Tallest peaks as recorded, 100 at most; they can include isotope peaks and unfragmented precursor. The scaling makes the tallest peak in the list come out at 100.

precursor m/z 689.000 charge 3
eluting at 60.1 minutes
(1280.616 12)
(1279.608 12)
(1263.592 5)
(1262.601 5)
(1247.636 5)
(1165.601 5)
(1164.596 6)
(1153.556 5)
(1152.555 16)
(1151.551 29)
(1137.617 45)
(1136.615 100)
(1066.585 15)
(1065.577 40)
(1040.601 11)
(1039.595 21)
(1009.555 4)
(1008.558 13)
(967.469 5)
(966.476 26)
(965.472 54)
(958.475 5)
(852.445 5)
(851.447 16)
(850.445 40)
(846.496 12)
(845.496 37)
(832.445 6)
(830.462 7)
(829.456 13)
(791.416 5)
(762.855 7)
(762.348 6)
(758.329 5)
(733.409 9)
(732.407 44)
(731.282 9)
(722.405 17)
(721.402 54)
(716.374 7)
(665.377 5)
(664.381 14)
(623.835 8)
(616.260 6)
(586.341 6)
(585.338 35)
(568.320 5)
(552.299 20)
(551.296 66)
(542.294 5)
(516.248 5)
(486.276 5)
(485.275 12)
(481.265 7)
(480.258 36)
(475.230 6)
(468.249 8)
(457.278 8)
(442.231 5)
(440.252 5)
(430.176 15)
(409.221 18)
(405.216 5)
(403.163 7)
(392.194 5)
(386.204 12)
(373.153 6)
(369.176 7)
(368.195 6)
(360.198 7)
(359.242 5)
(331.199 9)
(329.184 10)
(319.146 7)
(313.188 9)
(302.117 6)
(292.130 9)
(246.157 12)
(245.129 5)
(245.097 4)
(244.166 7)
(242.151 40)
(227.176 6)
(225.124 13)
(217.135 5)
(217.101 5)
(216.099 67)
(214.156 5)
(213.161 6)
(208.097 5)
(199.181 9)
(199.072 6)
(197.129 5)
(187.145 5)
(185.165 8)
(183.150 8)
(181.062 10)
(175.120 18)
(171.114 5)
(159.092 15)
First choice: SQIGVGPM[Oxidation]QWDEGLAAYAR
Estimated probability: 99%
Close rivals: n/a
Modified residues: oxidation on M8
Chemical formula: C90H137N25O29S
Calculated mass: 2063.9735 Da
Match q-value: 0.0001
Protein match: Pathogenesis-related protein 1 (PRB1, Q9ZNS4)
Neutral mass: 2063.978 Da
Order not fixed by the main ion series: S1-Q2, P7-M8
Peaks accounted for: y1 = 175.12 | y2 = 246.16 | y3 = 409.22 | y4 = 480.26 | y5 = 551.30 | y6 = 664.38 | y7 = 721.40 | y8 = 850.45 | y9 = 965.47 | y10 = 1151.55 | y11 = 1279.61 | y13^2 = 762.35 | b2 = 216.10 | b3 = 329.18 | b4 = 386.20 | b5 = 485.28 | b6 = 542.29 | y3-17 = 392.19 | b2-17 = 199.07 | b4-18 = 368.20 | b4-17 = 369.18 | b5-17 = 468.25 | a5 = 457.28 | int IG = 171.11 | int PM[Oxidation]-28 = 217.10 | int PM[Oxidation] = 245.10 | int WD = 302.12 | int PM[Oxidation]Q = 373.15 | int QWD = 430.18 | imm W = 159.09 | y4 M+1 = 481.27 | b5 M+1 = 486.28 | y5 M+1 = 552.30 | y7 M+1 = 722.41 | y13^2 M+1 = 762.86 | y8 M+1 = 851.45 | y8 M+2 = 852.45 | y9 M+1 = 966.48 | y10 M+1 = 1152.56 | y10 M+2 = 1153.56 | y11 M+1 = 1280.62
Looks chimeric with: LQAGYLFPEIAR/2 at m/z 689.38, with b2 = 242.15 | b3 = 313.19 | y3 = 359.24 | y5 = 585.34 | y6 = 732.41 | y7 = 845.50 | y8 = 1008.56 | y9 = 1065.58 | y10 = 1136.62

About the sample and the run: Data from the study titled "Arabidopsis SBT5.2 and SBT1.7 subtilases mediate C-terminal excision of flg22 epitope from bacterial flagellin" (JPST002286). Sample conditions: organism: Arabidopsis thaliana; strain: Columbia; material: submerged culture medium; genotype: wild type; medium: B5 liquid medium with 1% sucrose; extract: Lys-C/trypsin digest. Cleavage enzyme: trypsin. Acquisition details: instrument Q Exactive, fragmentation HCD.